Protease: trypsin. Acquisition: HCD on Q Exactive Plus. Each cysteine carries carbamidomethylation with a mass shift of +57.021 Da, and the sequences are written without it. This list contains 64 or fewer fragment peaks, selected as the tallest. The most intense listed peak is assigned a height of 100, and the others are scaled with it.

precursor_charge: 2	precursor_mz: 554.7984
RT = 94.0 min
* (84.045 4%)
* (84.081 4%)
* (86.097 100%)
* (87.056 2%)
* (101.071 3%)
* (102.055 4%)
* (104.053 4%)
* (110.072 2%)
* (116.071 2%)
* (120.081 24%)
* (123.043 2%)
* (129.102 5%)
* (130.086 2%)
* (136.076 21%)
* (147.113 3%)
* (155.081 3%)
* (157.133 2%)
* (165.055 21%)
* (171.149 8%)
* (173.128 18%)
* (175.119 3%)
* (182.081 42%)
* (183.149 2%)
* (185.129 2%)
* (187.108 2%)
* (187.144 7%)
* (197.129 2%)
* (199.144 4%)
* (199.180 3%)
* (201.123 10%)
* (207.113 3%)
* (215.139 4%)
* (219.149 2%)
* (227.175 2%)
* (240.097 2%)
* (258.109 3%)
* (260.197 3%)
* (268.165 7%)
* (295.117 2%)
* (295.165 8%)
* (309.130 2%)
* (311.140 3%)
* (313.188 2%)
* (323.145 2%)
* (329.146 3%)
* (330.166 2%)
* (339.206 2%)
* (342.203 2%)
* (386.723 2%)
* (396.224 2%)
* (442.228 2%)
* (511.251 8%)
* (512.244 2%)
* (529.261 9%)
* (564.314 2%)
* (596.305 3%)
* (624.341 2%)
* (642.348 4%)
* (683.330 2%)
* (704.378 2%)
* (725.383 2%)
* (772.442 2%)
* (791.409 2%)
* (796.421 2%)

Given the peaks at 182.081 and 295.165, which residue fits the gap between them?
For a gap of 113.084, the match is leucine or isoleucine (L/I), with residue mass 113.084.

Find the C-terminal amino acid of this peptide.
Tyrosine (Y).

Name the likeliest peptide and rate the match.
SIEQAIATIY
Match probability: 0.99
Close rivals: none in contention

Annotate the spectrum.
84.045: Imm-E-H2O, 86.097: Imm-L/I, 101.071: Imm-Q, 102.055: Imm-E, 136.076: Imm-Y, 157.133: int(AI-CO), 173.128: a2, 182.081: y1, 185.129: int(AI), 187.144: int(TI-CO), 197.129: int(TI-H2O), 201.123: b2, 215.139: int(TI), 240.097: int(EQ-H2O), 258.109: int(EQ), 295.165: y2, 313.188: int(QAI), 329.146: int(EQA), 330.166: b3, 442.228: int(IEQA), 511.251: b5-H2O, 529.261: b5, 624.341: b6-H2O, 642.348: b6, 796.421: b8-H2O

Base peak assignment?
What appears at m/z 86.097 is Imm-L/I, namely the immonium ion of leucine or isoleucine.

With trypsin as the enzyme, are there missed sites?
There are none.

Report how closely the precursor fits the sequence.
Calculated m/z 554.7979 implies an error of +1.0 ppm.

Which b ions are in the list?
b2, b3, b5 and b6.